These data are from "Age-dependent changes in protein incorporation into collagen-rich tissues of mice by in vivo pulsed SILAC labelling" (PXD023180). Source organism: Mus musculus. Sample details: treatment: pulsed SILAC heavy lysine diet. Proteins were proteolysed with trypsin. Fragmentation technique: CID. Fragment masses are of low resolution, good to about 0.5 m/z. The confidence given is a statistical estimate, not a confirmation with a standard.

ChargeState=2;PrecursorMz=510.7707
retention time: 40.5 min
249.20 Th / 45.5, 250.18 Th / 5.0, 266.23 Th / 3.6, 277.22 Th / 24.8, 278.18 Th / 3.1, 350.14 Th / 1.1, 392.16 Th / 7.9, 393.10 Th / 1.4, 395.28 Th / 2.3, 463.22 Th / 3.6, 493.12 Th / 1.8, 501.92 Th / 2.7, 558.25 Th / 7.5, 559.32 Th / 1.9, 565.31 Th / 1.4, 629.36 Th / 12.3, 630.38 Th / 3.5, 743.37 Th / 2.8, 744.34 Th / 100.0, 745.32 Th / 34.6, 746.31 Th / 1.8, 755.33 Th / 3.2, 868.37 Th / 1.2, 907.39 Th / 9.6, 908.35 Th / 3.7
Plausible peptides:
  LYDAYELK[Label:13C(6)] | firm, 99%
Chemical formula: C42[13C]6H71N9O15
Calculated mass: 1019.5271 Da
Precursor error: -0.2 ppm
Matched intensity: 94%
Protein: Annexin A5 (Anxa5, P48036)
Residues: 88-95
Organism: Mus musculus
Measured neutral mass: 1019.527 Da
Stretches of unproven order: none
Matched peaks:
- a2+, 249.20
- y2+, 266.23
- b2+, 277.22
- b3+, 392.16
- b3+ isotope, 393.10
- y3+, 395.28
- b4+, 463.22
- prec-H2O++, 501.92
- y4+, 558.25
- y4+ isotope, 559.32
- y5+, 629.36
- y5+ isotope, 630.38
- y6+, 744.34
- y6+ isotope, 745.32
- b6+, 755.33
- b7+, 868.37
- y7+, 907.39
- y7+ isotope, 908.35